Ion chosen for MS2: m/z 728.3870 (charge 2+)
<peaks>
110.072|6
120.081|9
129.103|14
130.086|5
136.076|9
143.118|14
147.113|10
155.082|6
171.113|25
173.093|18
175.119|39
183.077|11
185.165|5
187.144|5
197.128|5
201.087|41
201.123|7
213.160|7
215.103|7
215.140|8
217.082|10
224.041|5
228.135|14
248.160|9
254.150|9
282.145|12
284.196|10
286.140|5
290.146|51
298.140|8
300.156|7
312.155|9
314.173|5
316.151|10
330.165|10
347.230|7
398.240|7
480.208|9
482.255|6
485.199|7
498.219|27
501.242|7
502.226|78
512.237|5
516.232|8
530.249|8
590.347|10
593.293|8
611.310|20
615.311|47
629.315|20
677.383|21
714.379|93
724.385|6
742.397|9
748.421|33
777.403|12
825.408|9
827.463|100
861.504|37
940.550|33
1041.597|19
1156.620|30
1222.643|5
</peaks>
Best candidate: EAVDTLIVIPN[Deamidated]DR, probability 0.99
Modifications: deamidation on N11
Chemical formula: C63H106N16O23
Calculated monoisotopic mass: 1454.7617 Da
Precursor error: -1.5 ppm
Bonds covered: 10 of 12
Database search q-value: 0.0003
Source protein: Cell division protein FtsZ (ftsZ, P17865)
Taxon: Bacillus subtilis
Precursor neutral mass: 1454.759 Da
Stretches of unproven order: E1-A2, P10-N11
Assigned peaks: 175.12 y1; 290.15 y2; 502.23 y4; 615.31 y5; 714.38 y6; 827.46 y7; 940.55 y8; 1041.60 y9; 1156.62 y10; 201.09 b2; 300.16 b3; 516.23 b5; 629.32 b6; 742.40 b7; 485.20 y4-NH3; 183.08 b2-H2O; 282.15 b3-H2O; 498.22 b5-H2O; 611.31 b6-H2O; 724.39 b7-H2O; 173.09 a2; 143.12 internal AV-CO; 171.11 internal AV; 185.17 internal IV-CO; 187.14 internal TL-CO; 197.13 internal TL-H2O; 213.16 internal IV; 215.10 internal VD; 215.14 internal TL; 217.08 internal DT; 286.14 internal AVD; 298.14 internal VDT-H2O; 312.16 internal DTL-H2O; 316.15 internal VDT; 330.17 internal DTL

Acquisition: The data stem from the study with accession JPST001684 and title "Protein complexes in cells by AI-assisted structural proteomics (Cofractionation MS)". The biological material was derived from Bacillus subtilis subsp. subtilis str. 168. Recorded for this sample: strain: 168. Digest: trypsin. The experiment used Q Exactive as its mass spectrometer.